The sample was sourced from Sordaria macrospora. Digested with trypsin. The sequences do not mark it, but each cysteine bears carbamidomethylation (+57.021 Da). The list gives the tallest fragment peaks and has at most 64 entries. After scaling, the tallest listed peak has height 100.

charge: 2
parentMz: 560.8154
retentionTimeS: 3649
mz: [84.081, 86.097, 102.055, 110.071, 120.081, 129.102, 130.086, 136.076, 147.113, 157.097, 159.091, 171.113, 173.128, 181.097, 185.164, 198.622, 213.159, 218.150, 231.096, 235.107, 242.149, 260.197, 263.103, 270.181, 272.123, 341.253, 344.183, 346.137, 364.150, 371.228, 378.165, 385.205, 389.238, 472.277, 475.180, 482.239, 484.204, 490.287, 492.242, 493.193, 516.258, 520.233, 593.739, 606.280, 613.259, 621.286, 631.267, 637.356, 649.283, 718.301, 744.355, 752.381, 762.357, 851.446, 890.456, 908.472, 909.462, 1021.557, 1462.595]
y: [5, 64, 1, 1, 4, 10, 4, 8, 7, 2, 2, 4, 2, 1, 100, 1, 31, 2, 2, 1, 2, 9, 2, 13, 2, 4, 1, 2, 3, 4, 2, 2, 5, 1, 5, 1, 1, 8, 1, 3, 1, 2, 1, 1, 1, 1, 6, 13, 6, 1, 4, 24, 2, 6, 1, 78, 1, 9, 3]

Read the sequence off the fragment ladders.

The precursor sits at m/z 560.8154 with charge 2+, so the neutral mass is 1119.616 Da.

y series, read from the C-terminus, starting from water plus a proton (19.018):
y1 147.113: +128.095 = K
y2 260.197: +113.084 = L/I
y3 389.238: +129.041 = E
y4 490.287: +101.049 = T
y5 637.356: +147.069 = F
y6 752.381: +115.025 = D
y7 851.446: +99.065 = V
y8 908.472: +57.026 = G
y9 1021.557: +113.085 = L/I
Remainder from the last y ion to MH+: 99.07 = V

The b series goes from the N-terminus, and its starting value is a proton (1.007):
b2 213.159: +212.152 = tentatively L/I + V, order unknown
b3 270.181: +57.022 = G

It matches VLGVDFTEIK, which is 1119.618 Da by calculation. The mass differences alone cannot distinguish L from I.

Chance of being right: 99%
Peak identities: 84.081 -> K-17 immonium; 86.097 -> L/I immonium; 102.055 -> E immonium; 120.081 -> F immonium; 129.102 -> y1-18; 130.086 -> y1-17; 147.113 -> y1; 157.097 -> int GV; 171.113 -> int LG; 185.164 -> a2; 213.159 -> b2; 231.096 -> int TE; 235.107 -> int DF-28; 260.197 -> y2; 263.103 -> int DF; 270.181 -> b3; 272.123 -> int GVD; 344.183 -> int TEI; 346.137 -> int DFT-18; 364.150 -> int DFT; 371.228 -> y3-18; 378.165 -> int FTE; 385.205 -> int LGVD; 389.238 -> y3; 472.277 -> y4-18; 490.287 -> y4; 493.193 -> int DFTE; 637.356 -> y5; 752.381 -> y6; 851.446 -> y7; 890.456 -> y8-18; 908.472 -> y8; 1021.557 -> y9